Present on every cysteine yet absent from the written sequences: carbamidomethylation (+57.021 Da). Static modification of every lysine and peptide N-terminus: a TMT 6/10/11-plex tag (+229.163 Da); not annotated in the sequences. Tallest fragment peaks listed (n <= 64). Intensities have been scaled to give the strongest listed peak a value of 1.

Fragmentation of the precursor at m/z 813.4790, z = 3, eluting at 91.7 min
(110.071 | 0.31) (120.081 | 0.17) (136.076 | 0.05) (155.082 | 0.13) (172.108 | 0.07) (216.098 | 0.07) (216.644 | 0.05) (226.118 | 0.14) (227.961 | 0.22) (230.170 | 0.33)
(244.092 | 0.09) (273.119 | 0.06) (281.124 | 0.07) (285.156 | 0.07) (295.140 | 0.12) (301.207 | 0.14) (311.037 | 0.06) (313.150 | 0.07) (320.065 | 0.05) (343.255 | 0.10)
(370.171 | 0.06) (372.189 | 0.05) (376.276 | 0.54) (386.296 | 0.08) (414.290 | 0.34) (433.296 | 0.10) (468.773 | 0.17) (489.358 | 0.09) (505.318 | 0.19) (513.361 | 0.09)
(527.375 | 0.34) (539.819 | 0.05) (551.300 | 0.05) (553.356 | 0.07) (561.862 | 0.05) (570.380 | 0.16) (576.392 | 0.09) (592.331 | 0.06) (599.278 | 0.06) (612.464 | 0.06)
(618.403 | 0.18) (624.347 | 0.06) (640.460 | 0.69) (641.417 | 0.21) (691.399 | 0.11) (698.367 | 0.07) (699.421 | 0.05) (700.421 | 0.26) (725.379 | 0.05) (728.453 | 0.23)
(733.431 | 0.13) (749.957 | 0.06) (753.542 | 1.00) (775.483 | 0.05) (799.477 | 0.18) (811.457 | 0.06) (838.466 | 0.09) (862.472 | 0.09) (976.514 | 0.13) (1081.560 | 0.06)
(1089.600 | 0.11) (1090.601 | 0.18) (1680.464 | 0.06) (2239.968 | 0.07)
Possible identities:
#1 LALLLPGASGAGVINEDLEK - 99%
Mods: only the fixed ones | Elemental formula: C104[13C]8H190N24[15N]2O33 | Monoisotopic mass: 2437.4198 Da | Precursor mass error: -1.9 ppm | Matched intensity: 54% | Protein match: Serine/arginine repetitive matrix protein 1 (Srrm1, Q9VU43) | Location: 921-940 | Protein's organism: Drosophila melanogaster | Precursor neutral mass: 2437.415 Da | Residues whose order the peaks leave open: P6-V13
Ions assigned:
155.08 int. PG
216.10 int. GAS
226.12 int. PGA
230.17 tag ion
244.09 int. NE
273.12 int. GASG
285.16 int. GAGV
313.15 int. PGAS
343.26 b1
370.17 int. PGASG
376.28 y1
386.30 a2
414.29 b2
505.32 y2
527.38 b3
612.46 a4
618.40 y3
640.46 b4
733.43 y4
753.54 b5
862.47 y5
976.51 y6
1089.60 y7

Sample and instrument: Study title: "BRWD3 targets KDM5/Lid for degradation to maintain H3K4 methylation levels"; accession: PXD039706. Taxon: Drosophila melanogaster. Experimental condition: material: embryos; time: 18-24 h after egg laying; extract: anti-HA immunoprecipitation; mixed conditions: BRWD3-HA IP and Oregon-R control IP, 3 replicates each. The enzyme used for digestion was trypsin. MS2 spectra: HCD, acquired on Orbitrap Fusion.